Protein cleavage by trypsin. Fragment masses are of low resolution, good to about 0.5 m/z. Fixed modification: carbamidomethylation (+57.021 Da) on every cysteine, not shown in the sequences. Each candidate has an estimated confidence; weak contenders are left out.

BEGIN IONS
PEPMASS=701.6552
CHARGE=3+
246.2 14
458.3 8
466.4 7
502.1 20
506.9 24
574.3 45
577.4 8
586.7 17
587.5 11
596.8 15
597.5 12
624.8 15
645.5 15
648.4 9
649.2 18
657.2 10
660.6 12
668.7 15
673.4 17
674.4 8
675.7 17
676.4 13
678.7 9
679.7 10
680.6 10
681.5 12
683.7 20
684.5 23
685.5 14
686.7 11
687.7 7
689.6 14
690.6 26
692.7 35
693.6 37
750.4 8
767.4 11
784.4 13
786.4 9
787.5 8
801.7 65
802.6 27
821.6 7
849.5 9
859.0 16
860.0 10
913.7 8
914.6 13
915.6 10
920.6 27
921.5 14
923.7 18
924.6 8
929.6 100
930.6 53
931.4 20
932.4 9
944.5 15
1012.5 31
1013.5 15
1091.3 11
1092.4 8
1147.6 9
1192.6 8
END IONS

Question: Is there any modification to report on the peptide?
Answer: No modification to report.

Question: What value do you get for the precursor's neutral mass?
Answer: 2101.944 Da, i.e. (m/z − 1.00728) × 3.

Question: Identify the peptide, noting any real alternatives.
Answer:
1. CPEDPNAFCPELSKPDVK (99%)

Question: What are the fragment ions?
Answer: y2 246.2, y6 673.4, y7 786.4, y9 1012.5, y9++ 506.9, y11++ 660.6, y14++ 801.7, y15++ 859.0, y16++ 923.7, b4 502.1, b7 784.4, b8++ 466.4, b9 1091.3, b16++ 929.6, b13-H2O++ 750.4, b16-H2O++ 920.6, y6 iso1 674.4, y9 iso1 1013.5, b9 iso1 1092.4

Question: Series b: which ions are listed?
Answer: b4, b7, b8, b9 and b16.

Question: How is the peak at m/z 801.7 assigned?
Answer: Peak m/z 801.7 -> y14++: the last 14 residues (PNAFCPELSKPDVK), charge 2+.

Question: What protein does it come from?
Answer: DBH-like monooxygenase protein 1 (A0A8W8LKT8), residues 134 to 151; it is shared, with other genes numbering 3.